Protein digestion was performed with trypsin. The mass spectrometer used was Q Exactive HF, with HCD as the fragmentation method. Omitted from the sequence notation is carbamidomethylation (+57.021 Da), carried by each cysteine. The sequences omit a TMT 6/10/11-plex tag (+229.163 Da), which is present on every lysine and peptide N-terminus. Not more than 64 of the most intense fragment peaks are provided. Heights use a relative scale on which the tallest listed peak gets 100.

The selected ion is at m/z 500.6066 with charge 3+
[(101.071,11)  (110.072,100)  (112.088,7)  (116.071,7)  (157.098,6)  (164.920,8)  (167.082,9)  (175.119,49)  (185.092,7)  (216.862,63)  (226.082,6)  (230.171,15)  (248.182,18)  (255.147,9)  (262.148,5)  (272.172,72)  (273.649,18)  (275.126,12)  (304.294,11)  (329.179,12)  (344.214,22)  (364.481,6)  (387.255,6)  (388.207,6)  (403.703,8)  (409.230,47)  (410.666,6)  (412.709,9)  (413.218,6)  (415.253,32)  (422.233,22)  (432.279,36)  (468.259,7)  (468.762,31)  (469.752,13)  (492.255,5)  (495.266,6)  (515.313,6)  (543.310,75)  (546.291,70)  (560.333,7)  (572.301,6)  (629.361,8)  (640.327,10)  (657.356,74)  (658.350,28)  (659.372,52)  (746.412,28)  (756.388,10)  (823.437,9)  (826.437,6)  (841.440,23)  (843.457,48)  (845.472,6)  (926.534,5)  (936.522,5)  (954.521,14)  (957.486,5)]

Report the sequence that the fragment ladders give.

The precursor has m/z 500.6066 and charge 3+, which gives a neutral mass of 1498.798 Da.

y series read C-terminus first; origin at water plus a proton (19.018):
y1 175.119: +156.101 = R
y2 272.172: +97.053 = P
y3 409.230: +137.058 = H
y4 546.291: +137.061 = H
y5 659.372: +113.081 = L/I
y6 746.412: +87.040 = S
y7 843.457: +97.045 = P
What remains between the final y ion and the whole peptide (MH+)? 656.35 = an unassigned stretch

The b ladder begins at 1.007 (a proton) and is read from the N-terminus:
b1 344.214: +343.207 = N with the terminal +229.16
b2 415.253: +71.039 = A
b3 543.310: +128.057 = Q
b4 657.356: +114.046 = N
b6 841.440: +184.084 = a gap that could be P + S
b7 954.521: +113.081 = L/I

Peptide: NAQNPSLHHPR | calculated mass: 1498.796 Da. Note that the steps do not separate L from I.

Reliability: 0.99
Fragment annotation:
101.071,imm(Q)
110.072,imm(H)
112.088,imm(R-NH3)
157.098,internal-PS-CO
167.082,internal-PS-H2O
175.119,y1
185.092,internal-PS
230.171,tag ion
255.147,y2-NH3
272.172,y2
273.649,y4 2+
275.126,internal-HH
344.214,b1
387.255,a2
388.207,internal-LHH
409.230,y3
415.253,b2
422.233,y7 2+
515.313,a3
543.310,b3
546.291,y4
629.361,a4
640.327,b4-NH3
657.356,b4
659.372,y5
746.412,y6
823.437,b6-H2O
826.437,y7-NH3
841.440,b6
843.457,y7
936.522,b7-H2O
954.521,b7